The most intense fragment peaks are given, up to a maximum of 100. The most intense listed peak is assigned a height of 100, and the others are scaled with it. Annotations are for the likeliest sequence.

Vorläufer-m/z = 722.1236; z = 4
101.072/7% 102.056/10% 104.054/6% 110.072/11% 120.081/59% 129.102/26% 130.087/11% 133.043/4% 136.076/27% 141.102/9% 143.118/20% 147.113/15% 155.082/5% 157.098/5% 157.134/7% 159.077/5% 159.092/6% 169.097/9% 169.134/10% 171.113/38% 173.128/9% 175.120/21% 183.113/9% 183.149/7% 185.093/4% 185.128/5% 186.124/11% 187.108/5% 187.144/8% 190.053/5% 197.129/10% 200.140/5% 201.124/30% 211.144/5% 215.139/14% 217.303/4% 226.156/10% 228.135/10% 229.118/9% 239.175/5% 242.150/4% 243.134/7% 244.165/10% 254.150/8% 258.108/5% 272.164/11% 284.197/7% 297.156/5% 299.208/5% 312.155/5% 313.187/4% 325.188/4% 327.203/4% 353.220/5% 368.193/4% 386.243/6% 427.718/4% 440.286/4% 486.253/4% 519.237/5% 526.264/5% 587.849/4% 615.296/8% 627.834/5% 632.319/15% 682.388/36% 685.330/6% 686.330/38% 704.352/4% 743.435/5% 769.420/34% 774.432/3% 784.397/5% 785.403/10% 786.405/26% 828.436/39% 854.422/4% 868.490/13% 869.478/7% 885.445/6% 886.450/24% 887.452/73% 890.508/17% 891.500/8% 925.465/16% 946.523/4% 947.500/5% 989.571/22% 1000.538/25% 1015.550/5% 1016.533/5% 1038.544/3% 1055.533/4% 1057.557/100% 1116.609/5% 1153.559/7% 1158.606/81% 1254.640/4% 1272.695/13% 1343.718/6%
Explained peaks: 101.072 -> Q immonium | 102.056 -> a1 | 120.081 -> F immonium | 129.102 -> y1-H2O | 130.087 -> y1-NH3 | 147.113 -> y1 | 201.124 -> a2 | 226.156 -> y2-H2O | 229.118 -> b2 | 244.165 -> y2 | 297.156 -> internal PAQ | 368.193 -> internal PAQA | 386.243 -> y4 | 682.388 -> y7 | 769.420 -> y8 | 868.490 -> y9 | 885.445 -> b17²⁺ | 886.450 -> y26³⁺ | 1015.550 -> y10 | 1116.609 -> y11 | 1153.559 -> b11
Match: EVPKPISTDDALESLSSTFVSPAQAAPK [probable]
Mods: none
Mass error: -1.8 ppm
Explained intensity: 26%
Bond coverage: 10 of 27
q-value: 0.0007
Source protein: Calpastatin (cast, A0A8M3ALB2)
Protein positions: 258-285
Species: Danio rerio

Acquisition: Species of origin: Danio rerio. The sample: material: regenerating mandible tissue. The digest was prepared with trypsin. The instrument used was Q Exactive HF. The software merged each recognised isotope cluster into one peak at charge 1.